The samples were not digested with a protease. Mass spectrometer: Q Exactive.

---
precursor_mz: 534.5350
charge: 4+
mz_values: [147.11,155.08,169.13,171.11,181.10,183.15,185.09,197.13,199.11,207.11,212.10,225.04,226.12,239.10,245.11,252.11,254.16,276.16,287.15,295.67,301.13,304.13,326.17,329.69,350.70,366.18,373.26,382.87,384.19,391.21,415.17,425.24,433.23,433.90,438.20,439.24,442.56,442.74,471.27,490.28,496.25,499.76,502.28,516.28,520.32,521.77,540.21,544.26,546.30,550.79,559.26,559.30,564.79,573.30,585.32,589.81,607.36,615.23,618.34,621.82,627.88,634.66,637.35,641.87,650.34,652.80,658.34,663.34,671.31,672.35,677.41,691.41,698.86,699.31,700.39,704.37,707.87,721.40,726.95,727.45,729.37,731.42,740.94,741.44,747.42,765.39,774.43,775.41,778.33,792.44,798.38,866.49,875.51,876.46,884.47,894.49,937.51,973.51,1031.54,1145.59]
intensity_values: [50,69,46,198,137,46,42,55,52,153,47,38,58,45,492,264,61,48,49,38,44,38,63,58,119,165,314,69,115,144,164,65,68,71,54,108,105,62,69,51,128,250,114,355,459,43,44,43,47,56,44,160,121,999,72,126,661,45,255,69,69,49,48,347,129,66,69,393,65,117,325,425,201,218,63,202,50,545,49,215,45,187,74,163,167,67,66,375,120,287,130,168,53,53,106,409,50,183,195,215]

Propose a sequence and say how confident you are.
  FSRVQIYHNPTANSFRVV (confident)

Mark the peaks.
{"b9^2": 573.30, "y5": 607.36, "y6": 721.40, "y4": 520.32, "b7": 894.49, "y7-17": 775.41, "b8^2": 516.28, "y3": 373.26, "y7": 792.44, "internal HN": 252.11, "b5": 618.34, "b9": 1145.59, "y6-17": 704.37, "b12-18^2": 698.86, "internal PT-28": 171.11, "b8": 1031.54, "b6": 731.42, "y9-17": 973.51, "a7": 866.49, "internal YHN": 415.17, "a2": 207.11, "b3": 391.21, "internal PT-18": 181.10, "b9-17^2": 564.79, "b11^2": 672.35, "internal NPTA": 384.19, "b7-17^2": 439.24, "b10^2": 621.82, "internal SRVQ": 471.27, "y7-18": 774.43, "internal PT": 199.11, "b4": 490.28, "b12^2": 707.87, "internal NP": 212.10, "internal YH": 301.13}

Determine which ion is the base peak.
The ion b9^2 accounts for m/z 573.30: the first 9 residues (FSRVQIYHN), charge 2+.

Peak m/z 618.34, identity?
The peak at m/z 618.34 belongs to b5, i.e. the first 5 residues (FSRVQ), charge 1+.

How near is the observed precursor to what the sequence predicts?
By calculation the m/z is 534.5341, which means an error of +1.7 ppm.

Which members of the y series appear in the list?
y3, y4, y5, y6 and y7.